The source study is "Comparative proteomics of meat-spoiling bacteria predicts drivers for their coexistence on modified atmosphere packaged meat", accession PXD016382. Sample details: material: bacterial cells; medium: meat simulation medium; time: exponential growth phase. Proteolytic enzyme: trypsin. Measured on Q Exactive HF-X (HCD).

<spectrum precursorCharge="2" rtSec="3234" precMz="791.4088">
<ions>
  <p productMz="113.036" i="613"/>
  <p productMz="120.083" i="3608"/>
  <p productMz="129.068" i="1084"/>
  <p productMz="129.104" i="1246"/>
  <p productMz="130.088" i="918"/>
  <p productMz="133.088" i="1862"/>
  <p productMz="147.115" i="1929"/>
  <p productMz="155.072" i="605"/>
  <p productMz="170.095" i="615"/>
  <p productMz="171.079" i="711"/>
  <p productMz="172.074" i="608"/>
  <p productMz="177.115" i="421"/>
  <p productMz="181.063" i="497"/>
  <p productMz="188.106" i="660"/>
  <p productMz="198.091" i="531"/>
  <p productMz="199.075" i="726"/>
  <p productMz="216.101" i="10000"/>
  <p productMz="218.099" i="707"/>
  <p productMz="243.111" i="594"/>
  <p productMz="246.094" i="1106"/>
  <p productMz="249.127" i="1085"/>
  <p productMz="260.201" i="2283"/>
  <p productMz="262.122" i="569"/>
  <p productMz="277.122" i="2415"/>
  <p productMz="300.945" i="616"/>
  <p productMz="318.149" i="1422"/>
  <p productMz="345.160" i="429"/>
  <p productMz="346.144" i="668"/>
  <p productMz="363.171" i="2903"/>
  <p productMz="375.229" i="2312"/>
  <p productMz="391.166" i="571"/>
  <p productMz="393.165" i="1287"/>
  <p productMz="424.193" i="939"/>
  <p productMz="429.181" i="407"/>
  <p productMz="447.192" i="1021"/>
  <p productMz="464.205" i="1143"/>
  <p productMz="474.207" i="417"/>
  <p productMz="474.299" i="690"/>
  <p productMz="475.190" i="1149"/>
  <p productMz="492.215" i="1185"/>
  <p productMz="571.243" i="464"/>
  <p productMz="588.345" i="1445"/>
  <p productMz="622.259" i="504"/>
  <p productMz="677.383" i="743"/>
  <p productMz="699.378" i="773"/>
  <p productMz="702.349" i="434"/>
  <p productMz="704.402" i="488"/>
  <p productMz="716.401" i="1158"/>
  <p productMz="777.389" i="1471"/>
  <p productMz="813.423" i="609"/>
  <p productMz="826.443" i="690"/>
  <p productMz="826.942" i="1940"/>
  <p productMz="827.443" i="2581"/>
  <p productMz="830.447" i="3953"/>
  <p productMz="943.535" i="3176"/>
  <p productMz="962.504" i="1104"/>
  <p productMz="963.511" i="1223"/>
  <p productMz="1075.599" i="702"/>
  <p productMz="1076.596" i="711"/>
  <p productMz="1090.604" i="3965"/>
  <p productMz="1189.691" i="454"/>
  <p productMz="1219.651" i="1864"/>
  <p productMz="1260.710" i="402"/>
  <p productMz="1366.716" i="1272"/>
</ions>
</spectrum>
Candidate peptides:
1. TNFEFLNQNVDLK, 99%
PTMs: none
Monoisotopic mass: 1580.7835 Da
Share of listed intensity explained: 67%
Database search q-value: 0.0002
Observed mass: 1580.803 Da
Peak assignments: 120.083 (immonium F) | 129.104 (y1-H2O) | 130.088 (y1-NH3) | 147.115 (y1) | 188.106 (a2) | 198.091 (b2-H2O) | 199.075 (b2-NH3) | 216.101 (b2) | 243.111 (internal-NQ) | 249.127 (internal-FE-CO) | 260.201 (y2) | 262.122 (internal-NF) | 277.122 (internal-FE) | 345.160 (b3-H2O) | 346.144 (b3-NH3) | 363.171 (b3) | 375.229 (y3) | 391.166 (internal-NFE) | 424.193 (internal-FEF) | 474.207 (b4-H2O) | 474.299 (y4) | 475.190 (b4-NH3) | 492.215 (b4) | 588.345 (y5) | 622.259 (b5-NH3) | 699.378 (y6-NH3) | 716.401 (y6) | 813.423 (y7-NH3) | 830.447 (y7) | 943.535 (y8) | 1090.604 (y9) | 1219.651 (y10) | 1366.716 (y11)